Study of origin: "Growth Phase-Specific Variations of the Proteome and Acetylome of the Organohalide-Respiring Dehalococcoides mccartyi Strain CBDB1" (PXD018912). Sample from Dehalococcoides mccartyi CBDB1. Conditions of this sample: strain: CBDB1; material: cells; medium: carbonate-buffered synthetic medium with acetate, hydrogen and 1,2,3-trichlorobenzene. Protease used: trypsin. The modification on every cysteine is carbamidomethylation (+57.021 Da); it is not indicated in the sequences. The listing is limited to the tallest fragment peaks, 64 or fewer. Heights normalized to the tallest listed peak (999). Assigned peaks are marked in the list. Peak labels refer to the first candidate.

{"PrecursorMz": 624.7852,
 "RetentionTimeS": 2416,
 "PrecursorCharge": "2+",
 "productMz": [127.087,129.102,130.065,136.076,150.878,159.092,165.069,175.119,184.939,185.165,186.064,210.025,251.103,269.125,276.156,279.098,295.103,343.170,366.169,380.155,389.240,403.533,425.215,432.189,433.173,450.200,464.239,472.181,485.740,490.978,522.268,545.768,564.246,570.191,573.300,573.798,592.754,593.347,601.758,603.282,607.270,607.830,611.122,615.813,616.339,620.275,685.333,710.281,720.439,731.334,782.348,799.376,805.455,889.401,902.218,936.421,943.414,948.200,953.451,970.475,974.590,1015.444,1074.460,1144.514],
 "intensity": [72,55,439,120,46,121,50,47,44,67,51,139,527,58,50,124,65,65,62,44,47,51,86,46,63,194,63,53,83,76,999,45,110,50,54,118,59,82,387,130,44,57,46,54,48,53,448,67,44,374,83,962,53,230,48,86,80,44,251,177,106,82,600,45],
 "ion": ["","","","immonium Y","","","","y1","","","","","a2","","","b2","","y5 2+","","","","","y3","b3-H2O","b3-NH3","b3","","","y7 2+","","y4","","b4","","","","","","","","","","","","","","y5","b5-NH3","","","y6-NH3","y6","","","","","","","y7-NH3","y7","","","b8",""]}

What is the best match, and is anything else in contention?
  DYK[Carbamyl]NYPYSR - 90%

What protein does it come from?
Reductive dehalogenase (CVH13_01062, A0A2J1DWK1), residues 475 to 483.

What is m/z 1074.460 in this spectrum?
m/z 1074.460 corresponds to b8, i.e. the first 8 residues (DYKNYPYS), charge 1+.

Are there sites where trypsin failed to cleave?
The peptide contains none.